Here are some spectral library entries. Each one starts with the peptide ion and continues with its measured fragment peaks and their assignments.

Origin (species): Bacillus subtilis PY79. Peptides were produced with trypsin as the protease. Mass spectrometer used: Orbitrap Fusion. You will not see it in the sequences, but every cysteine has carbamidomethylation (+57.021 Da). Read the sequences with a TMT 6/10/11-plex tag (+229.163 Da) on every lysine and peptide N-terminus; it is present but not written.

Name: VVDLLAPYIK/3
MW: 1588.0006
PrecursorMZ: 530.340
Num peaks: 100
115.050 3
120.081 6
125.108 4
136.076 6 imm Y
141.102 3
143.118 3
155.082 19
169.098 3
176.160 6
200.140 6
205.085 14
226.120 5
228.135 43
230.171 35 whole tag
233.129 27
240.172 8
248.182 8
259.268 93
261.124 12
268.167 21
287.164 6
301.245 5 a1
304.191 4
311.209 7
313.224 3
325.188 3
329.240 11 b1
339.204 5
339.241 4
341.220 22
343.210 3
349.191 2
359.214 4
367.235 8
376.277 79 y1
386.266 3
394.247 4
407.774 3
408.275 19
410.278 3
411.181 3
412.258 3
413.257 17
413.365 3
422.242 6
428.309 8 b2
438.273 5
443.279 4
447.204 6
459.314 5
466.281 8
473.331 97
489.362 60 y2
490.321 2
502.327 3
506.250 6
507.331 6
507.799 6
521.798 4
522.331 13
523.315 3
535.326 6
542.333 2
543.336 88 b3
544.368 19
549.293 4
556.368 4
558.310 3
558.384 3
568.296 3
577.288 9
586.306 3
593.316 5
628.426 6 a4
643.437 15
652.426 47 y3
656.421 100 b4
658.346 3
658.415 3
706.399 3
714.365 5
715.368 10
719.435 2
741.511 7 a5
749.479 56 y4
769.505 48 b5
802.506 8
813.543 5
820.515 4 y5
840.542 20 b6
847.491 10
866.505 6
885.531 8
901.487 21
902.558 7
903.551 8
910.484 2
910.596 16
912.493 4
1419.886 3
Assignment confidence: 99%

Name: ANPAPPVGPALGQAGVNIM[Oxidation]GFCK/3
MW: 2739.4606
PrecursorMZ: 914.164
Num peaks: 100
101.071 1 imm Q
110.071 3
120.081 2 imm F
141.102 3 internal PA-CO
155.082 4 internal GP
159.092 1
169.098 5 internal PA
169.134 1
175.120 1
176.160 2
178.233 6
186.088 2 internal GQ
188.160 2
200.140 2 internal NI-CO
212.104 1 internal NP
214.119 1 internal VN
226.119 7 internal GPA
228.135 2 internal NI
230.171 22 whole tag
248.181 15
254.151 2 internal PVG
257.125 1 internal GQA
259.266 57
266.187 2
271.141 2 internal GVN
273.213 3 a1
282.182 2 internal PAL
294.182 6 internal PPV
297.121 1
299.173 2 internal LGQ
301.208 6 b1
301.244 1
311.172 1
311.208 2
313.244 1
339.203 2 internal GPAL
351.204 13 internal PPVG
356.183 1
356.230 1
376.277 15 y1
387.258 1 a2
393.250 1
396.224 1
413.216 1
415.252 30 b2
422.240 1 internal PVGPA
473.331 2
491.300 9
510.231 1
512.305 14 b3
516.301 2
519.295 12 internal PAPPVG
524.284 2
536.308 18 y2
542.313 1
555.347 21 a4
566.318 2 b4-NH3
583.342 100 b4
595.323 1
604.385 5
632.380 4
636.404 5
668.409 2
680.396 12 b5
683.378 6 y3
689.406 2
690.400 1
706.423 4
740.399 27 y4
796.410 2
817.461 4
823.437 25 y5-CH4SO
823.516 2
833.419 2
848.523 9 a7
851.513 5
860.495 2
876.518 25 b7
887.434 5 y5
933.539 42 b8
936.522 9 y6-CH4SO
946.507 2
994.479 1
995.469 1
1000.520 3 y6
1034.541 2
1048.578 1
1050.564 12 y7-CH4SO
1062.541 2
1073.632 2 a10
1075.605 2
1101.632 9 b10
1114.565 4 y7
1116.556 2
1150.625 1
1206.653 9 y9-CH4SO
1214.715 1 b11
1271.654 2
1278.696 5
1346.693 7
Assignment confidence: 99%

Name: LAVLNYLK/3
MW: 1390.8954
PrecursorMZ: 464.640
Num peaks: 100
101.060 1
109.065 2
110.072 15
115.076 2
119.049 3
120.081 5
123.081 3
136.076 40 imm Y
176.160 3
183.150 24
185.165 1 internal VL-CO
188.160 3
209.079 2
211.145 30
213.160 1 internal VL
217.134 8
219.149 2
228.135 3 internal LN
229.168 2
230.171 32 whole tag
233.093 2
237.169 3
248.182 30
249.161 1
250.119 3
251.151 1
257.172 2
257.268 45
259.262 47
259.275 43
259.287 2
264.176 1
287.193 3
293.190 10
301.245 3
305.137 1
307.188 24
310.214 8
315.260 6 a1
329.240 9
331.255 3
342.706 3
343.255 15 b1
346.177 4
359.250 2 y1-NH3
361.242 1
375.274 5
376.277 100 y1
377.239 2
377.744 2
386.262 3
386.298 6 a2
413.288 1
414.293 64 b2
445.278 2
448.315 2
471.354 2 y2-H2O
472.327 10
473.272 6
473.330 44
476.309 34
482.810 2
485.367 12 a3
488.356 1
489.362 51 y2
490.328 2
493.337 2
499.346 3
504.336 3
512.360 2
513.362 96 b3
531.339 8
558.362 3
585.372 4
586.359 5
598.451 3 a4
602.391 2
613.368 15
613.420 2
617.422 4
619.402 2
620.400 13
626.446 39 b4
631.393 3
633.399 3
652.426 13 y3
656.412 3
684.405 8
695.470 2
712.495 4 a5
718.464 2
719.469 6
740.490 41 b5
740.565 2
749.439 2 y4-NH3
754.479 2
766.472 4 y4
832.548 2
858.534 2
903.553 4 b6
Assignment confidence: 99%

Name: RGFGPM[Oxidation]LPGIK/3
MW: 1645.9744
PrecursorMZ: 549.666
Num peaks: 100
110.072 9
120.081 3 imm F
136.076 1
155.082 3
175.119 1
176.160 3
188.160 3
218.151 1
230.171 26 whole tag
247.178 2
248.182 44
259.271 100
268.167 1 internal LPG
273.213 2
288.213 2
301.245 1
315.260 3
343.255 2
364.209 1 b5-NH3++
364.725 1
376.277 24 y1
386.265 1
400.276 1
413.748 1
429.303 2
429.778 2
437.288 2
454.307 3
475.809 1
485.310 2
486.317 7
489.362 7 y2
513.337 8
533.331 2
535.007 2
535.838 1
546.384 22 y3
558.347 2
559.435 5
562.368 12 a3
573.337 2 b3-NH3
587.430 5
593.326 2
610.353 3
619.390 2 a4
627.380 3
630.359 11 b4-NH3
641.420 2
643.437 56 y4
647.385 7 b4
671.440 1
700.949 3
716.443 4 a5
744.438 13 b5
745.969 5
756.521 3 y5
773.491 2
782.453 2
799.481 27
810.449 4
827.476 35 b6-CH4SO
870.541 1
874.448 2 b6-NH3
886.548 2
891.473 22 b6
895.539 2
912.564 36
923.532 3
940.557 12 b7-CH4SO
943.638 6
972.635 1
976.563 12 a7
1004.555 3 b7
1059.571 2
1069.666 3
1084.717 4
1094.630 4 b9-CH4SO
1097.656 5
1141.738 3
1179.720 4
1189.690 2
1198.760 6
1242.754 1
1267.725 1
1297.792 6
1325.785 12
1333.797 1
1342.786 2
1407.836 2
1418.899 1
1420.864 2
1424.858 12
1429.796 2
1438.873 2
1444.876 3
1488.871 9
1582.989 26
1816.150 1
1881.079 5
2039.209 4
Assignment confidence: 99%

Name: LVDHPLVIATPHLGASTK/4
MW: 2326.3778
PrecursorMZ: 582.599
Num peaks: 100
110.071 23 imm H
120.081 2
146.060 2
150.112 2
159.092 3
166.061 2
167.093 1
171.113 1
174.055 4
175.087 3
175.120 3
176.160 3
183.150 9
185.165 2
188.160 3
202.050 1
202.176 3
207.124 4
211.145 7
213.160 2
220.186 2
230.171 31 whole tag
235.120 8
247.178 2
248.181 61
251.151 2
259.268 100
264.176 4
305.680 2
310.214 3 internal PLV
315.261 2 a1
343.255 5 b1
373.277 2
376.277 25 y1
386.261 2
401.272 5
433.298 3
442.324 3 b2
471.785 1 y7++
472.277 2 y16++++
477.324 5 y2
495.823 2
513.336 17
557.352 38 b3
558.855 6 b8++
559.435 3
564.359 11 y3
570.357 6
587.431 5
593.325 4
610.355 3
627.380 5
628.372 3
635.394 6 y4
666.416 10 a4
667.375 1
676.399 2 b4-H2O
684.400 4
692.416 36 y5
694.411 40 b4
723.433 3
737.430 4
738.423 2
740.462 3
791.463 4 b5
797.487 1
805.501 17 y6
830.552 3
858.531 8
876.552 14 a6
904.548 17 b6
911.551 3
942.559 3 y7
943.637 8
971.637 10
975.622 7 a7
985.607 2 b7-H2O
986.642 2
1003.625 28 b7
1005.629 3
1028.648 2
1039.614 14 y8
1084.716 6
1088.705 2
1141.737 10
1163.756 13
1187.738 11 b9
1198.750 17
1215.785 11
1241.771 6
1270.781 19 b10-H2O
1273.811 3
1288.787 3 b10
1416.829 16
1446.849 4
1457.832 4
1474.836 9
1558.926 2
1587.933 9
2169.208 3
Assignment confidence: 99%

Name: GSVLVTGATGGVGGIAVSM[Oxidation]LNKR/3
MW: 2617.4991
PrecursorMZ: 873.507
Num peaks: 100
159.077 3
175.120 7 y1
176.160 2
178.232 6
188.160 2
216.099 3 internal TGG
220.187 4
230.114 2 internal TGA
230.171 21 whole tag
247.178 5
248.182 53
259.269 100
287.173 2
287.193 4 b1
293.697 3
299.173 2 internal GGIA
313.152 2
315.168 2 internal TGGV
346.230 4 a2
350.720 2
374.225 15 b2
427.195 3
445.299 14 a3
455.284 2 b3-H2O
465.292 2
472.306 2
473.294 36 b3
499.298 2
508.304 4
514.826 3
532.379 2 y2
544.277 2
556.321 4
558.383 7 a4
585.381 2
586.378 68 b4
606.886 2
629.394 4 y3-NH3
635.397 3
646.421 2 y3
657.452 7 a5
663.909 9
685.447 54 b5
741.954 2
742.473 5 y4-NH3
759.506 7 y4
768.482 12 b6-H2O
786.495 22 b6
816.528 11
825.510 26 b7-H2O
842.541 5 y5-CH4SO
843.517 25 b7
852.176 2 prec-CH4SO+++
856.507 3
869.542 2
886.554 3 a8
911.541 6
912.548 10
914.553 29 b8
929.576 22 y6-CH4SO
935.541 3
1011.615 3
1015.601 10 b9
1028.642 13 y7-CH4SO
1054.614 11 b10-H2O
1072.620 6 b10
1082.653 6
1099.680 34 y8-CH4SO
1129.643 26 b11
1163.677 3 y8
1168.681 4
1212.761 4 y9-CH4SO
1228.710 5 b12
1252.765 3
1269.783 8 y10-CH4SO
1285.735 3 b13
1309.785 4
1326.807 29 y11-CH4SO
1342.755 8 b14
1382.799 3
1390.809 6 y11
1425.869 7 y12-CH4SO
1482.878 5
1539.917 18 y14-CH4SO
1625.952 2 b17
1640.963 11 y15-CH4SO
1712.941 2
1769.028 14 y17-CH4SO
1869.067 2
1870.082 14 y18-CH4SO
1969.139 7 y19-CH4SO
2081.224 6
2379.362 7
2396.384 40
2461.383 3
2483.438 15
2509.477 5
2536.500 10
2554.515 78
2618.519 11 prec
Assignment confidence: 99%